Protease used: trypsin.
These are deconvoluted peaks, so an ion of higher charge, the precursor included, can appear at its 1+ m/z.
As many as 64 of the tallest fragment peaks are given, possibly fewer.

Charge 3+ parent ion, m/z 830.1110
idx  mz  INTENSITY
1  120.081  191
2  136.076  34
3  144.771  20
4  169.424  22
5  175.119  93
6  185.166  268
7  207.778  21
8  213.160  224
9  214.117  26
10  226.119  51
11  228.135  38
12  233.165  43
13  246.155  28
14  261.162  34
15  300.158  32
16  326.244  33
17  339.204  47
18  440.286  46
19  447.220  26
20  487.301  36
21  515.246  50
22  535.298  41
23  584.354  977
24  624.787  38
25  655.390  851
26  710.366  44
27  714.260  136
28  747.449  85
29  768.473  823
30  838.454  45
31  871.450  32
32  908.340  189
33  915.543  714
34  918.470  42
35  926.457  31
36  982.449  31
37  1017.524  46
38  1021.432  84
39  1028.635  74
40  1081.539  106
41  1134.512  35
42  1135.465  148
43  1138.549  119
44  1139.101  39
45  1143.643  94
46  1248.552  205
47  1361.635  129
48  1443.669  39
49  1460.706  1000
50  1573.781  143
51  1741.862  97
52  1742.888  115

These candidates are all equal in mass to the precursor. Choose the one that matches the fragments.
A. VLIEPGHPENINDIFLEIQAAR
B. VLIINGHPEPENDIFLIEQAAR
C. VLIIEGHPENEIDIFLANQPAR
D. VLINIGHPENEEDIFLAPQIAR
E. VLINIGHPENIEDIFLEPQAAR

It's D: VLINIGHPENEEDIFLAPQIAR. In terms of matched b and y ions, the counts are 6 for A, 7 for B, 4 for C, 17 for D and 8 for E.

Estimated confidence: 99%
Fragment assignments: {"120.081": "immonium F", "175.119": "y1", "185.166": "a2", "213.160": "b2", "226.119": "PQ internal", "228.135": "IN internal", "233.165": "IF-CO internal", "246.155": "y2", "261.162": "IF internal", "326.244": "b3", "339.204": "PQI internal", "440.286": "b4", "487.301": "y4", "535.298": "b10-H2O++", "584.354": "y5", "655.390": "y6", "714.260": "PENEED internal", "747.449": "b7", "768.473": "y7", "871.450": "y15++", "915.543": "y8", "1028.635": "y9", "1143.643": "y10", "1443.669": "b13-NH3", "1460.706": "b13", "1573.781": "b14", "1741.862": "y15"}